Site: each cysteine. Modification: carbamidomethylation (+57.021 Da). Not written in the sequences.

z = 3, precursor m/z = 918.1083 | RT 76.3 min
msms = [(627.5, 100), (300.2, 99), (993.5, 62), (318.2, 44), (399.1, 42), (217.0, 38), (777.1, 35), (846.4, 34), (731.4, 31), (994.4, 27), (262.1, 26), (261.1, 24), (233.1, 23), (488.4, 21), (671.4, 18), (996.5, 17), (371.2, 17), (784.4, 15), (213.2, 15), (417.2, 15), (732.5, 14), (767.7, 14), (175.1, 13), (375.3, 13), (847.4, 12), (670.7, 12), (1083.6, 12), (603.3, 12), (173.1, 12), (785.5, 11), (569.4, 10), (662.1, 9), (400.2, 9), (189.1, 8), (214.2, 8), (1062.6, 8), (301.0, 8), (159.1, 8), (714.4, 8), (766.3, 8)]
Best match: TDTVPDRLSTNPDSPYFDQDLLSR
Confidence: confident, 99%
Modified residues: none
Chemical formula: C118H182N32O44
Precursor mass error: +1.6 ppm
Residues whose order the peaks leave open: T1-D2, P5-D6, R7-N11, P12-D13, P15-Y16
Fragment assignments:
- y1 +R, 175.1
- y2 +S, 262.1
- y3 +L, 375.3
- y4 +L, 488.4
- y5 +D, 603.3
- y6 +Q, 731.4
- y7 +D, 846.4
- y8 +F, 993.5
- y10^2 +PY, 627.5
- y11^2 +S, 670.7
- y13^2 +PD, 777.1
- y18^2, 1062.6
- b2 +TD, 217.0
- b3 +T, 318.2
- b4 +V, 417.2
- y6-NH3, 714.4
- b3-H2O, 300.2
- b4-H2O, 399.1
- a2, 189.1
- b4-H2O+i, 400.2
- y6+i, 732.5
- y7+i, 847.4
- y8+i, 994.4

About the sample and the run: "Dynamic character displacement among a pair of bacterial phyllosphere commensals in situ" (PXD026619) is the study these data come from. The study's record names Rhizobium sp. Leaf68 and Sphingomonas sp. Leaf257. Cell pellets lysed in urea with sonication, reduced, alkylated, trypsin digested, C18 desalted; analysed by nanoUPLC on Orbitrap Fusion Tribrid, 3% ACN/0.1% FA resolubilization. Protease: trypsin. How were the spectra acquired? On Orbitrap Fusion, using HCD. Low-resolution MS/MS; allow 0.5 m/z on fragment masses.